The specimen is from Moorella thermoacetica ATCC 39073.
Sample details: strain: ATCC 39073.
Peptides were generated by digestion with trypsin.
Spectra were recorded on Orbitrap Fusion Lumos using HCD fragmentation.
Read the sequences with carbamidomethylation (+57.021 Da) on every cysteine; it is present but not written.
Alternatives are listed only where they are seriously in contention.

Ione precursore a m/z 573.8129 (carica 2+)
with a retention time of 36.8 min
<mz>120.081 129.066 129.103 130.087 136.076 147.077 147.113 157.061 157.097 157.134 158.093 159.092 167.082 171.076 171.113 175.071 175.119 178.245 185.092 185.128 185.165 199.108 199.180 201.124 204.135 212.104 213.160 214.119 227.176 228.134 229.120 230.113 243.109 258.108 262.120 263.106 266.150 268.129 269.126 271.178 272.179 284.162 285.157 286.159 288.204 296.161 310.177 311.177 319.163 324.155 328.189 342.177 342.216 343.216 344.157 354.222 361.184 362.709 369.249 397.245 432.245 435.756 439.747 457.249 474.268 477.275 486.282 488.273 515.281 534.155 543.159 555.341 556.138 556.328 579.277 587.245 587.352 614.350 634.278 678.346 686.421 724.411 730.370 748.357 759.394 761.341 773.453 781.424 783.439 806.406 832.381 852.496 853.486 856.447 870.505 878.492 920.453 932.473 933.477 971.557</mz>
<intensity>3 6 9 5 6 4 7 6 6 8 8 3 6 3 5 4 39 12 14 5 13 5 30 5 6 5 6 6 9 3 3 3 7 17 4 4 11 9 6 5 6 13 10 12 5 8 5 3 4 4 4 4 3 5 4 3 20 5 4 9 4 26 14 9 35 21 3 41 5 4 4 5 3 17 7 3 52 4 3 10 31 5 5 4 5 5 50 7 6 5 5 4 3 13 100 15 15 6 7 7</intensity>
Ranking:
* LINQVM(ox)LDGK (prob. 90%)
Modified residues: oxidation on M6; Molecular formula: C49H87N13O16S; Error: -0.2 ppm; Explained intensity: 12%; Observed mass: 1145.611 Da; Residues whose order the peaks leave open: none
Matched peaks: 129.103 [y1-H2O]; 130.087 [y1-NH3]; 147.113 [y1]; 199.180 [a2]; 204.135 [y2]; 227.176 [b2]; 319.163 [y3]; 432.245 [y4]; 515.281 [y5-CH4SO]; 579.277 [y5]; 614.350 [y6-CH4SO]; 678.346 [y6]; 806.406 [y7]; 920.453 [y8]